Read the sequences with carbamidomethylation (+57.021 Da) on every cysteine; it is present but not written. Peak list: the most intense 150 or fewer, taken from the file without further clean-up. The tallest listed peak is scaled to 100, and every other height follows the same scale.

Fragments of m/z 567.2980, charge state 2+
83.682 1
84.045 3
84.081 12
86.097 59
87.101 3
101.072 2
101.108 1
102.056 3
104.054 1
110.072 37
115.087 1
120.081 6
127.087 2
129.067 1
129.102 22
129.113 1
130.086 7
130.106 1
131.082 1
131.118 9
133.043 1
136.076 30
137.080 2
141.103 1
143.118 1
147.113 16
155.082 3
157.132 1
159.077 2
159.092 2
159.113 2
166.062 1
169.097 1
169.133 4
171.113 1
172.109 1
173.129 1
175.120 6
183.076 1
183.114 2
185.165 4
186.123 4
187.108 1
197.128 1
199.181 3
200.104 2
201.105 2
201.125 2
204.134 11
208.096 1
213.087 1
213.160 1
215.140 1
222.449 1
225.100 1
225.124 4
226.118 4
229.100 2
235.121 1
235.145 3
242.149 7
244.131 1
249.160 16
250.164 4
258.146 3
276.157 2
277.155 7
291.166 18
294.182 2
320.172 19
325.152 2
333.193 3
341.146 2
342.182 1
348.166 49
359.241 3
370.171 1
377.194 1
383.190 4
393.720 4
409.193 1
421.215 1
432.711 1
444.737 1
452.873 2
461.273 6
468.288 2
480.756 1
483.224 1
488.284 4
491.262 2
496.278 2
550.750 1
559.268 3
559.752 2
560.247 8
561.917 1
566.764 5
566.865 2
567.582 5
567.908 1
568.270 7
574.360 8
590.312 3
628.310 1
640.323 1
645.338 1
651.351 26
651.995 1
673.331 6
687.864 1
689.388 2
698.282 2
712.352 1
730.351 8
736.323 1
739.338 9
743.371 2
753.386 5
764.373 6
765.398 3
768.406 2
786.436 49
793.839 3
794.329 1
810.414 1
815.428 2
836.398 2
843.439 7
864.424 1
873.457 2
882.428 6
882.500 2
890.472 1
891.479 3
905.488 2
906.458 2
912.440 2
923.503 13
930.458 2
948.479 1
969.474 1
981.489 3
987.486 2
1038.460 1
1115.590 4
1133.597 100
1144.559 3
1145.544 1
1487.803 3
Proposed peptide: [Gln->pyro-Glu]-QVHPDIGISGK, probability 90%
Chemical formula: C50H80N14O16 | Calculated monoisotopic mass: 1132.5877 Da | Mass error: -5.5 ppm | Matched intensity: 61% | Bonds covered: 9 of 10 | Measured neutral mass: 1132.581 Da | Order not shown by the fragments: Q1-V2
Assignments: y1 +K (147.113), y2 +G (204.134), y3 +S (291.166), y5 +GI (461.273), y6 +I (574.360), y7 +D (689.388), y8 +P (786.436), y8++ (393.720), y9 +H (923.503), b3 +[Gln->pyro-Glu]-QVH (348.166), b5 +PD (560.247), b6 +I (673.331), b7 +G (730.351), b8 +I (843.439), b9 +S (930.458), b10 +G (987.486), y1-H2O (129.102), y1-NH3 (130.086), y2-H2O (186.123), y2-NH3 (187.108), y9-H2O (905.488), y9-NH3 (906.458), b10-H2O (969.474), a1 (84.045), a2 (183.114), a3 (320.172), a6 (645.338), parent (1133.597), internal IG-CO (143.118), internal IG (171.113), internal IS-CO (173.129), internal IS (201.125), internal PD (213.087), internal HP (235.121), internal GIS (258.146), internal PDIG (383.190), internal PDIGI (496.278), Imm-K-NH3 (84.081), Imm-L/I (86.097), Imm-Q (101.072), Imm-K (101.108), Imm-H (110.072), Imm-L/I 13C (87.101), y1-H2O 13C (130.106)

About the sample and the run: The sample was taken from Arabidopsis thaliana. Experimental condition: strain: Col-0; material: root; treatment: biotin 150 µM, 1 h; extract: streptavidin pull-down of biotinylated proteins. Enzyme used for proteolysis: trypsin. The instrument used was Q Exactive HF. These are deconvoluted peaks, so an ion of higher charge, the precursor included, can appear at its 1+ m/z.